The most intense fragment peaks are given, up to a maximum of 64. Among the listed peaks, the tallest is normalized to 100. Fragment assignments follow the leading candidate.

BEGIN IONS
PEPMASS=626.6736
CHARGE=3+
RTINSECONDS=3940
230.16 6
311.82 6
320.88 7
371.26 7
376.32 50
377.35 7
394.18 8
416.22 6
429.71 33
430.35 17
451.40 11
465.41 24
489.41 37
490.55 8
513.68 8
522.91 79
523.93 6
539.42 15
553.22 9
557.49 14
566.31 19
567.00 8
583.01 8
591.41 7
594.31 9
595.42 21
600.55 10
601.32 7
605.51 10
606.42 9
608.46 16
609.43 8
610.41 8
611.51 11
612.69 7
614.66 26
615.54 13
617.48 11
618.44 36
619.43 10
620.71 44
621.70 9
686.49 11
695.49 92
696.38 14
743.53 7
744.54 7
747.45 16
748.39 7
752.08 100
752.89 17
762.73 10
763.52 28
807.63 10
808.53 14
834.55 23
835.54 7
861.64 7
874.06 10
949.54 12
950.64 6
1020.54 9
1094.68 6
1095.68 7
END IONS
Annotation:
m/z 376.32: y1
m/z 489.41: y2
m/z 618.44: y3
m/z 747.45: y4
m/z 834.55: y5
m/z 949.54: y6
m/z 1020.54: y7
m/z 416.22: b2
m/z 553.22: b3
m/z 320.88: b4++
m/z 394.18: b5++
m/z 429.71: b6++
m/z 465.41: b7++
m/z 522.91: b8++
m/z 566.31: b9++
m/z 695.49: b11++
m/z 752.08: b12++
m/z 557.49: b9-H2O++
m/z 686.49: b11-H2O++
m/z 620.71: precursor-H2O+++
m/z 377.35: y1 iso1
m/z 490.55: y2 iso1
m/z 619.43: y3 iso1
m/z 748.39: y4 iso1
m/z 835.54: y5 iso1
m/z 950.64: y6 iso1
Hits: {"[TMT6plex]-SVHSFAADSEELK[TMT6plex]": "very strong"}
Modified residues: a TMT 6/10/11-plex tag on the N-terminus and a TMT 6/10/11-plex tag on K13 | Elemental formula: C77[13C]8H134N18[15N]2O27 | Share of listed intensity explained: 62%

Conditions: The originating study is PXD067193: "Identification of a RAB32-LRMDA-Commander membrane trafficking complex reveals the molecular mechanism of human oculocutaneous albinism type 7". The sample was sourced from Homo sapiens. Sample conditions: material: GFP-trap pulldown from cultured cells; treatment: GFP-trap pull-down; method: TMT 10plex, high-pH fractionated, SPS-MS3, Proteome Discoverer result file. Proteolytic enzyme: trypsin. Frag. method: CID. Fragment m/z values are accurate only to about 0.5.